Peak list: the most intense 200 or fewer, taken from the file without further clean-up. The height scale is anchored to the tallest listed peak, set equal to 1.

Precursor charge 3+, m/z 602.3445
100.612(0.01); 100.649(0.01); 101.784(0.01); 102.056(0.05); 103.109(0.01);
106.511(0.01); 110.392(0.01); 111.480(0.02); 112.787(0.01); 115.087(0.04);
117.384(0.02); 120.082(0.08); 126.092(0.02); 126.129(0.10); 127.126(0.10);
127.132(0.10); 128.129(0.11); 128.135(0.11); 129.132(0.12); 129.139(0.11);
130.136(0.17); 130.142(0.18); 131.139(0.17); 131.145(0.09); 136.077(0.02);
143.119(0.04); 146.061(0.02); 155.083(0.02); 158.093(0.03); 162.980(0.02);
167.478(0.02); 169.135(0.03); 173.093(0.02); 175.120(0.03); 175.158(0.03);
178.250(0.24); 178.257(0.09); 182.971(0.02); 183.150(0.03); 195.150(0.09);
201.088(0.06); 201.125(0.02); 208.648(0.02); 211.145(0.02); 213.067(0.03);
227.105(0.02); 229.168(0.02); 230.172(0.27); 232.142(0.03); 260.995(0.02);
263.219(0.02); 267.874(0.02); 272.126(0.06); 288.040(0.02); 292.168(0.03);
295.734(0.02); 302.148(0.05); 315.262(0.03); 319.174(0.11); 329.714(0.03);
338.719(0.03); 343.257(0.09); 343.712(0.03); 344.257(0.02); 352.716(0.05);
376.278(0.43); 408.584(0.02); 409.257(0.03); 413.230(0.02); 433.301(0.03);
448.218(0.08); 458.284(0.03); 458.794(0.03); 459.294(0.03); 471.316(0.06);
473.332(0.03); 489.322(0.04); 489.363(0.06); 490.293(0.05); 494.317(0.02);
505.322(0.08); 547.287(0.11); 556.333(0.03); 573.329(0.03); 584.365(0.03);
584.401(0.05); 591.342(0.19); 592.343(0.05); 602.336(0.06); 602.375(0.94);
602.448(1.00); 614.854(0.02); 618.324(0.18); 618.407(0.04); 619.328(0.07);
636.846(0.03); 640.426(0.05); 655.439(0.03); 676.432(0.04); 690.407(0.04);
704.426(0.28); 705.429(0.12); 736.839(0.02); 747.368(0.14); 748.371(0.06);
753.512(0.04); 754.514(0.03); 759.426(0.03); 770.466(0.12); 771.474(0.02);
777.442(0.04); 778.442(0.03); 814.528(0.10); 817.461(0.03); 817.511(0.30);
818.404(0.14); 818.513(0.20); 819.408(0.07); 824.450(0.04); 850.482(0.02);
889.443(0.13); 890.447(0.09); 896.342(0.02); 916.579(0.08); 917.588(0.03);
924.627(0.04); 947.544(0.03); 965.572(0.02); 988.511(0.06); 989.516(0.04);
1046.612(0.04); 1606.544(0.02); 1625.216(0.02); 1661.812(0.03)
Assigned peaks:
175.120	y1 +R
232.142	y2 +G
319.174	y3 +S
448.218	y4 +E
547.287	y5 +V
618.324	y6 +A
747.368	y7 +E
818.404	y8 +A
889.443	y9 +A
988.511	y10 +V
343.257	b1 +[+229.1629]-L
490.293	b2 +M[+15.9949]
591.342	b3 +T
704.426	b4 +L
817.511	b5 +L
916.579	b6 +V
158.093	y1-NH3
302.148	y3-NH3
573.329	b3-H2O
640.426	b4-CH4SO
753.512	b5-CH4SO
315.262	a1
676.432	a4
272.126	internal AAE
102.056	imm E
230.172	tag ion
126.129	reporter ion
127.126	reporter ion
127.132	reporter ion
128.129	reporter ion
128.135	reporter ion
129.132	reporter ion
129.139	reporter ion
130.136	reporter ion
130.142	reporter ion
131.139	reporter ion
131.145	reporter ion
344.257	b1 13C
592.343	b3 13C
619.328	y6 13C
705.429	b4 13C
748.371	y7 13C
754.514	b5-CH4SO 13C
818.513	b5 13C
819.408	y8 13C
890.447	y9 13C
917.588	b6 13C
989.516	y10 13C
Assignment: [+229.1629]-LM[+15.9949]TLLVAAEAVESGR (confidence 99%)
Mods: a TMT 6/10/11-plex tag on the N-terminus and oxidation on M2; Molecular formula: C75[13C]4H138N19[15N]O25S; Precursor mass error: +8.3 ppm; Bond coverage: 14 of 14; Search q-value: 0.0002; Source protein: serine-type D-Ala-D-Ala carboxypeptidase (Dhaf_3443, B8FPM9); Protein positions: 64-78; Protein's organism: Desulfitobacterium hafniense; Residues the ladder does not order: none

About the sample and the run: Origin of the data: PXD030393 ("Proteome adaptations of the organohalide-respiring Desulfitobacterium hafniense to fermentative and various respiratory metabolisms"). Origin (species): Desulfitobacterium hafniense DCB-2. Sample details: strain: DCB-2; material: cells; extract: OFF-Gel peptide fraction; fraction: 02. The digest was prepared with trypsin. MS2 spectra: HCD, acquired on Orbitrap Fusion Lumos.